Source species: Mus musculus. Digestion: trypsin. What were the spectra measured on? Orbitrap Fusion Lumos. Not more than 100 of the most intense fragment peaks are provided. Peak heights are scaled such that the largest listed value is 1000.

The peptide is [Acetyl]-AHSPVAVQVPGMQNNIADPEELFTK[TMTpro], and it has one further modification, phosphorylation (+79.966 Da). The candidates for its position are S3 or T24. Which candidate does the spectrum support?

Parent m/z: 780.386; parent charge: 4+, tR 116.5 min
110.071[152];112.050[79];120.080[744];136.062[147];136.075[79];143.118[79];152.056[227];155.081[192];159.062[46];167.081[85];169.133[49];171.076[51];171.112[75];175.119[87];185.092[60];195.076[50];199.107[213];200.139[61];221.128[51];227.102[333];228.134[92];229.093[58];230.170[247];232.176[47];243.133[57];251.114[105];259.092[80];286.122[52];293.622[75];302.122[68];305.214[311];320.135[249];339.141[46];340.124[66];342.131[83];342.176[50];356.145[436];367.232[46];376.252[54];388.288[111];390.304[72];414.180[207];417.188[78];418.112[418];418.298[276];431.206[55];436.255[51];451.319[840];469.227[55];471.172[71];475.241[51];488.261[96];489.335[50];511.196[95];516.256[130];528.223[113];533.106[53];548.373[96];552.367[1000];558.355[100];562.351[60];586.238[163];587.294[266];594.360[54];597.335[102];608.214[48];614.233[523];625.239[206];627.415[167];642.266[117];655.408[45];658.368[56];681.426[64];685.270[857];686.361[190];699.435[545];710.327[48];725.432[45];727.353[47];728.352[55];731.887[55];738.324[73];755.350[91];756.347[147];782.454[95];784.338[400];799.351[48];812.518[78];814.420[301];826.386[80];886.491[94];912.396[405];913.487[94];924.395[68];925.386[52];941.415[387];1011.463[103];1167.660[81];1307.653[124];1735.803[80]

The modification is on S3: [Acetyl]-AHS[Phospho]PVAVQVPGMQNNIADPEELFTK[TMTpro]. For y2 at 552.367, b6 at 685.270 and y3 at 699.435, S3 gives a match and placement on T24 gives none.

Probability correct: 0.99
Ion assignments:
* 451.319 = y1
* 552.367 = y2
* 699.435 = y3
* 812.518 = y4
* 1167.660 = y7
* 251.114 = b2
* 418.112 = b3
* 614.233 = b5
* 685.270 = b6
* 784.338 = b7
* 912.396 = b8
* 1011.463 = b9
* 681.426 = y3-H2O
* 320.135 = b3-H3PO4
* 417.188 = b4-H3PO4
* 516.256 = b5-H3PO4
* 587.294 = b6-H3PO4
* 686.361 = b7-H3PO4
* 814.420 = b8-H3PO4
* 913.487 = b9-H3PO4
* 586.238 = a5
* 756.347 = a7
* 143.118 = internal-VA-CO
* 155.081 = internal-PG
* 171.112 = internal-VA
* 199.107 = internal-PE-CO
* 200.139 = internal-VQ-CO
* 227.102 = internal-PE
* 228.134 = internal-VQ
* 229.093 = internal-NN
* 243.133 = internal-EL
* 259.092 = internal-EE
* 286.122 = internal-PGM
* 342.131 = internal-DPE
* 342.176 = internal-NNI
* 356.145 = internal-PEE
* 367.232 = internal-PVAV
* 414.180 = internal-PGMQ
* 469.227 = internal-PEEL
* 471.172 = internal-DPEE
* 528.223 = internal-PGMQN
* 594.360 = internal-PVAVQV
* 642.266 = internal-PGMQNN
* 110.071 = immonium H
* 120.080 = immonium F
* 305.214 = intact tag